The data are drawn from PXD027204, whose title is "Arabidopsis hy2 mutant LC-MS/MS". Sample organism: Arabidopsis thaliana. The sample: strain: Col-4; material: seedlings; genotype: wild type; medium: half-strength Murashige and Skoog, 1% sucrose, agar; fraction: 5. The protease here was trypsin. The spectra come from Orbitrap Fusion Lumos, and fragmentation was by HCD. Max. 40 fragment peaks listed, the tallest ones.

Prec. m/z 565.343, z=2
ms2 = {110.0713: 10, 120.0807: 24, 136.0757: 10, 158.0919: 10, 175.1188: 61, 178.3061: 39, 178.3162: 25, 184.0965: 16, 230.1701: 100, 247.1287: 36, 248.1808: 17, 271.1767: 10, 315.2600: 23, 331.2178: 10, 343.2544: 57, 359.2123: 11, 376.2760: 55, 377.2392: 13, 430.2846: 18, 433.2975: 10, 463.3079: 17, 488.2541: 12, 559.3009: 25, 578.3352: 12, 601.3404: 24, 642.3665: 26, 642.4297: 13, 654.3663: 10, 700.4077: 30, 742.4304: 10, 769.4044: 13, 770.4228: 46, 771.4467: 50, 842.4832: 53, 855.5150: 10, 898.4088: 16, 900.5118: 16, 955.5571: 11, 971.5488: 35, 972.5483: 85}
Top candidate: [TMT6plex]-EELVAAIR [secure, 99%]
Elemental formula: C47[13C]4H89N12[15N]O15; Calculated monoisotopic mass: 1128.6706 Da; Measured neutral mass: 1128.671 Da
Fragment annotation:
ion	m/z
y(1)-NH3	158.0919
y(1)	175.1188
whole tag	230.1701
y(2)-NH3	271.1767
a(1)	331.2178
b(1)	359.2123
y(7)-H2O++	377.2392
b(2)	488.2541
b(3)	601.3404
y(6)	642.4297
b(4)	700.4077
b(5)	771.4467
b(6)	842.4832
b(7)	955.5571